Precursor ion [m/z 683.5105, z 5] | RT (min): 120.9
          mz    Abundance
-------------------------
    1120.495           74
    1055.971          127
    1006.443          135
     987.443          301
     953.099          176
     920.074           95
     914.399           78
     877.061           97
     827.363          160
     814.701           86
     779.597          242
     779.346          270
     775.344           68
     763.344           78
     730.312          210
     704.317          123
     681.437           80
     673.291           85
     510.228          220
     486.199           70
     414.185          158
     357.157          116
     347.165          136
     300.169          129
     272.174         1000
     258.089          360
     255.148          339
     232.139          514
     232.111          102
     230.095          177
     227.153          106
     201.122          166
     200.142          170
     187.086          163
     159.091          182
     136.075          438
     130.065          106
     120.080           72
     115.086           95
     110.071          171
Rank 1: WIPC(+57.02)VEFELEHGFVYREHGNSPGYYDGR 90%
PTMs: carbamidomethylation on C4
Precursor mass error: -5.8 ppm
Intensity explained: 72%
Source protein: Ribulose bisphosphate carboxylase small subunit 1A, chloroplastic (RBCS-1A, P10795)
Location: 93-120
Neutral mass: 3412.516 Da
Annotated peaks:
- y2 +GR, 232.139
- y3 +D, 347.165
- y4 +Y, 510.228
- y5 +Y, 673.291
- y6 +G, 730.312
- y7 +P, 827.363
- y7++, 414.185
- y8 +S, 914.399
- y17++, 987.443
- y18++ +H, 1055.971
- y18+++, 704.317
- y19++ +E, 1120.495
- y22+++ +FEL, 877.061
- y23+++ +E, 920.074
- y24+++ +V, 953.099
- y25+++ +C(+57.02), 1006.443
- b2 +WI, 300.169
- a2, 272.174
- int PC(+57.02)-CO, 230.095
- int PC(+57.02), 258.089
- int PC(+57.02)V, 357.157
- int PC(+57.02)VE, 486.199
- Imm-H, 110.071
- Imm-F, 120.080
- Imm-Y, 136.075
- Imm-W, 159.091

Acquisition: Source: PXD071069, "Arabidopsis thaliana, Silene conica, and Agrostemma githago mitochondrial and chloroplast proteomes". Experimental condition: organism: Arabidopsis thaliana; strain: Col-0; material: purified chloroplasts from rosette leaves; time: about 9 weeks after sowing; medium: potting mix, short day (10 h light); extract: PreOmics iST lysis, S-trap tryptic digest. Proteolysis: trypsin. The mass spectrometer used was Q Exactive HF, with HCD as the fragmentation method.